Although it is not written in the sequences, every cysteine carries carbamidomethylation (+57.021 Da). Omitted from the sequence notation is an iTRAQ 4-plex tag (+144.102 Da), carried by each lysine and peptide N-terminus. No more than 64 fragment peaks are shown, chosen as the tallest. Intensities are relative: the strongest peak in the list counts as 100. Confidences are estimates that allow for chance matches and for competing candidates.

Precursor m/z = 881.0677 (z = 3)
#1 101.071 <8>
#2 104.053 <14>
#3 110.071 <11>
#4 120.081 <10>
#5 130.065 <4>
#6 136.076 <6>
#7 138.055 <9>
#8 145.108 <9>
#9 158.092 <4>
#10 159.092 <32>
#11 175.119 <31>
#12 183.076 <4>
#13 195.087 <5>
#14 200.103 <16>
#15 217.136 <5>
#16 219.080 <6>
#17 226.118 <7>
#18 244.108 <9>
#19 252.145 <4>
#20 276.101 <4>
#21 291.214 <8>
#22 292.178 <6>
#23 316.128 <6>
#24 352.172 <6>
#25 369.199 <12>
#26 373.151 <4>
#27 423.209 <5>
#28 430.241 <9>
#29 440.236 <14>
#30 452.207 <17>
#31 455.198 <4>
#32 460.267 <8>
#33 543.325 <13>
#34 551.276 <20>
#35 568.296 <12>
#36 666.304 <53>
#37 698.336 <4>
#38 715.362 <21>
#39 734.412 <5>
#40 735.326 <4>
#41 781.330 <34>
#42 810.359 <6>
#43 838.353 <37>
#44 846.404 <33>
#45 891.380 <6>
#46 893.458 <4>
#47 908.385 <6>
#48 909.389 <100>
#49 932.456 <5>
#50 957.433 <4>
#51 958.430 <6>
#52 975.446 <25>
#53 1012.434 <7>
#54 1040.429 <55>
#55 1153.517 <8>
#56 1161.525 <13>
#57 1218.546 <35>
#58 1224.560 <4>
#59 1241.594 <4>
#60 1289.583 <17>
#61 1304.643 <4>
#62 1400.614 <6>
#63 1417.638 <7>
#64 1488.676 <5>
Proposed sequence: FCVDN[+0.9840]GAMIAQAGWEMFQAGHR
Probability correct: 99%
PTMs: deamidation on N5; Precursor mass error: +0.7 ppm; Matched intensity: 85%; Source protein: tRNA N6-adenosine threonylcarbamoyltransferase (Osgep, Q8BWU5); Position in protein: 291-312; Species: Mus musculus; Order not fixed by the main ion series: G20-H21
Ions assigned:
- 101.071: imm(Q)
- 104.053: imm(M)
- 110.071: imm(H)
- 120.081: imm(F)
- 145.108: intact tag
- 158.092: y1-NH3
- 159.092: imm(W)
- 175.119: y1
- 195.087: GH internal
- 200.103: AQ internal
- 244.108: GW internal
- 292.178: b1
- 316.128: WE internal
- 352.172: y3-NH3
- 369.199: y3
- 373.151: GWE internal
- 423.209: y4-NH3
- 440.236: y4
- 452.207: b2
- 551.276: b3
- 568.296: y5
- 666.304: b4
- 698.336: y6-NH3
- 715.362: y6
- 781.330: b5
- 810.359: a6
- 838.353: b6
- 846.404: y7
- 891.380: b7-H2O
- 909.389: b7
- 957.433: y8-H2O
- 975.446: y8
- 1012.434: a8
- 1040.429: b8
- 1153.517: b9
- 1161.525: y9
- 1218.546: y10
- 1224.560: b10
- 1289.583: y11
- 1400.614: y12-NH3
- 1417.638: y12
- 1488.676: y13

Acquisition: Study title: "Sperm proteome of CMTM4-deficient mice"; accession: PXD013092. The specimen is from Mus musculus. Conditions of this sample: material: sperm; itraq mix: Cmtm4 knockout and wild type. Enzymatic digestion was performed using trypsin. Measured on Q Exactive.